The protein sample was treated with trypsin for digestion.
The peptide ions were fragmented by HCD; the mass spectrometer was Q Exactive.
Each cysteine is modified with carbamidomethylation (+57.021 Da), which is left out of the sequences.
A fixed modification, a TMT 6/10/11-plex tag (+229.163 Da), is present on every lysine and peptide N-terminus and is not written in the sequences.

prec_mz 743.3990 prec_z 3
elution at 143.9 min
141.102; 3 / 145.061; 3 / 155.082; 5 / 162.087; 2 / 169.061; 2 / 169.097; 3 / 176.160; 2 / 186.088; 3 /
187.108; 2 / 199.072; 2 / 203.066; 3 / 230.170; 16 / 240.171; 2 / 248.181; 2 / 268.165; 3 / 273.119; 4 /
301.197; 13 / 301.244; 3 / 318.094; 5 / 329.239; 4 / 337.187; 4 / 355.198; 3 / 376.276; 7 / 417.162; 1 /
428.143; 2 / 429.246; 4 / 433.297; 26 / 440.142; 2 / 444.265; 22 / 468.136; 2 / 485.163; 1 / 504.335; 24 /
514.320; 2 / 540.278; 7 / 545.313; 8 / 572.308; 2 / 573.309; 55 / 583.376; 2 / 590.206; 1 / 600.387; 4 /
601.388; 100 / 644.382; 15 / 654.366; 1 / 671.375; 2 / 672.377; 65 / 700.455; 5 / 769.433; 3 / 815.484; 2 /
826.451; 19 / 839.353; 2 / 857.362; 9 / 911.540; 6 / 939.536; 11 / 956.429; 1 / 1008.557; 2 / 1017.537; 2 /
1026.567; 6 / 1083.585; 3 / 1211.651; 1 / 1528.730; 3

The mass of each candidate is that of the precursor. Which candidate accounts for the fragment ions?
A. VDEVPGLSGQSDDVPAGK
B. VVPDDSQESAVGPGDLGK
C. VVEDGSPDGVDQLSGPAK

It's A: VDEVPGLSGQSDDVPAGK. Matched b and y ions by option: 19 for A, 4 for B and 5 for C.

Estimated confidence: near certain, 99%
Fragment assignments:
y1 +K	376.276
y2 +G	433.297
y3 +A	504.335
y4 +P	601.388
y4++	301.197
y5 +V	700.455
y6 +D	815.484
y8 +SD	1017.537
b1 +V	329.239
b2 +D	444.265
b3 +E	573.309
b4 +V	672.377
b5 +P	769.433
b6 +G	826.451
b7 +L	939.536
b8 +S	1026.567
b9 +G	1083.585
b10 +Q	1211.651
b13 +SDD	1528.730
y4-H2O	583.376
b4-H2O	654.366
b8-H2O	1008.557
a1	301.244
a3	545.313
a4	644.382
a7	911.540
int PA-CO	141.102
int SG	145.061
int PG	155.082
int PA	169.097
int GQ	186.088
int SD	203.066
int PGL	268.165
int SGQ	273.119
int SDD	318.094
int PGLS	355.198
int SDDV	417.162
int PGLSGQ	540.278
cleaved tag	230.170